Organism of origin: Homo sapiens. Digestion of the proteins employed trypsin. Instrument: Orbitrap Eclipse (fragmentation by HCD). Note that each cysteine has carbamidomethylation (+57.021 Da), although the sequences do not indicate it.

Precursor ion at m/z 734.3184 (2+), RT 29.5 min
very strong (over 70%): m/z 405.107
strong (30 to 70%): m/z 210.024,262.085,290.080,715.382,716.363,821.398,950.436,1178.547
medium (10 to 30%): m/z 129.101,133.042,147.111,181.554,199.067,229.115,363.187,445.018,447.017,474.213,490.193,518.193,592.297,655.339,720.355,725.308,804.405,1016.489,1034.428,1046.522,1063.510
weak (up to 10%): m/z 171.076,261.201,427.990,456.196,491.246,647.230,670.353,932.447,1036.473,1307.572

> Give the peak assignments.
405.107 = b3+, 821.398 = y7+, 1178.547 = y10+, 950.436 = y8+, 262.085 = a2+, 290.080 = b2+, 363.187 = y3+, 1063.510 = y9+, 592.297 = y5+, 725.308 = precursor-H2O++, 133.042 = a1+, 720.355 = y6+, 147.111 = y1+, 129.101 = y1-H2O+, 474.213 = y4-NH3+, 490.193 = a4+, 518.193 = b4+, 491.246 = y4+, 1307.572 = y11+, 932.447 = y8-H2O+, 647.230 = b5+

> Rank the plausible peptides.
CEDLETQTQSEK
Chance of being right: 0.99